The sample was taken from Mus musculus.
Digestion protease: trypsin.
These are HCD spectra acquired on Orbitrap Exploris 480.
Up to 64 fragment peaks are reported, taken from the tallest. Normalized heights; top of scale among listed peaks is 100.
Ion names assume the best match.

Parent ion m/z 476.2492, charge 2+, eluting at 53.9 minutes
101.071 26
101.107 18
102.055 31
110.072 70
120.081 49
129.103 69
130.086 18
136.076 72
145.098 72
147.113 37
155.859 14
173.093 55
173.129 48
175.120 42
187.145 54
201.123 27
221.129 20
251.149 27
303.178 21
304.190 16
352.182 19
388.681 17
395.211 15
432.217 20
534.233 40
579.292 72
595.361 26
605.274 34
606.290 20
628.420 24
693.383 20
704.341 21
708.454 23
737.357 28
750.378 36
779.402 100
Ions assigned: imm(Q) = 101.07; imm(E) = 102.06; imm(F) = 120.08; a2 = 145.10; b2 = 173.09; y1 = 175.12; y2 = 303.18; y3 = 432.22; y4 = 579.29; y6 = 779.40
Possible identities: {"TASLFEQR": "very strong, 99%"}
Chemical formula: C41H66N12O14 | Error: +1.8 ppm | Bonds covered: 5 of 7 | Protein: Myoferlin (Myof, Q69ZN7) | Protein positions: 1924-1931 | Taxon: Mus musculus | Measured neutral mass: 950.484 Da